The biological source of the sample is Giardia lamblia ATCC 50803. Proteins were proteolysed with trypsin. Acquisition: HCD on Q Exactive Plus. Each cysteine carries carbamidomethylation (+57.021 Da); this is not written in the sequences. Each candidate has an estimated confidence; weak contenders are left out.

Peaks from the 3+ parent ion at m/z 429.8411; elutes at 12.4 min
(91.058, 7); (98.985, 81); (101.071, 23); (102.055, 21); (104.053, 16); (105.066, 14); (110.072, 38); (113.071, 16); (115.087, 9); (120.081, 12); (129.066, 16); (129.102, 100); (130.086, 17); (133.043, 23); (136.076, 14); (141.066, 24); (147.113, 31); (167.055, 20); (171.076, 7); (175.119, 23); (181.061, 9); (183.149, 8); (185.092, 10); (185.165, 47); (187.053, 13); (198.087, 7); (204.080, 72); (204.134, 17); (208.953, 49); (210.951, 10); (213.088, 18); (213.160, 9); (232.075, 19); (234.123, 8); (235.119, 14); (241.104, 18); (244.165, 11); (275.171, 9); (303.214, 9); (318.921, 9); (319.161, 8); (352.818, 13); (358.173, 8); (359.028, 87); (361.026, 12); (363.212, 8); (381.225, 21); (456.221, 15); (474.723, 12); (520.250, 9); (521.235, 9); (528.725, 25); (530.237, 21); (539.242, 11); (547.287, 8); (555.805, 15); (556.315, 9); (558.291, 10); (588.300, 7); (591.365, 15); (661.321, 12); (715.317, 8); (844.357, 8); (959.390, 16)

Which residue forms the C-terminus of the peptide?
Lysine, symbol K.

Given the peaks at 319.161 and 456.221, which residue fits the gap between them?
They sit 137.060 apart, and that matches histidine (H) (residue mass 137.059).

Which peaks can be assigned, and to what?
y1 +K 147.113
y2 +G 204.134
y3 +D 319.161
y4 +H 456.221
y6 +CV 715.317
y7 +E 844.357
y8 +D 959.390
y9++ +P 528.725
y9+++ 352.818
b2 +CA 232.075
y1-H2O 129.102
y1-NH3 130.086
a1 133.043
a2 204.080
immonium E 102.055
immonium H 110.072

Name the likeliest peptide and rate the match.
#1 CAPDECVHDGK (secure)